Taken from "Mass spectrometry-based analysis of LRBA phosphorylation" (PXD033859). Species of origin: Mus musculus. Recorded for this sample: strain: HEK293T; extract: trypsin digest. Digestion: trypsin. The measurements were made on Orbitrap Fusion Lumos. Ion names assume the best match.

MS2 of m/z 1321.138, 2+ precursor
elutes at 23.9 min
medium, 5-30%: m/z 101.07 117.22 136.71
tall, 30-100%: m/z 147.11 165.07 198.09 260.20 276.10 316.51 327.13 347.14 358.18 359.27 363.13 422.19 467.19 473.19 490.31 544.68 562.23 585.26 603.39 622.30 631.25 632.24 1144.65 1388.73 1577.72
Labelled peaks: 147.11 is y1 | 260.20 is y2 | 359.27 is y3 | 490.31 is y4 | 603.39 is y5 | 1144.65 is y10 | 363.13 is b4 | 562.23 is b6 | 198.09 is b3-H2O | 473.19 is b5-H2O | 585.26 is b7-CH4SO | 631.25 is b7-H2O | 632.24 is b7-NH3 | 276.10 is int M[Oxidation]Q | 347.14 is int AM[Oxidation]Q | 358.18 is int PLM[Oxidation] | 101.07 is imm(Q)
Rank 1: GSAM[Oxidation]QASPLM[Oxidation]FTDQAQQDVIMVLK, probability 0.90
Chemical formula: C112H185N29O38S3
Theoretical neutral mass: 2640.2597 Da
Backbone bonds with an ion: 8 of 23
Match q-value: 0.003
Protein: Lipopolysaccharide-responsive and beige-like anchor protein (Lrba, Q9ESE1)
Species: Mus musculus
Precursor neutral mass: 2640.261 Da
Residues the ladder does not order: G1-M4, Q5-A6, S7-Q14, A15-V19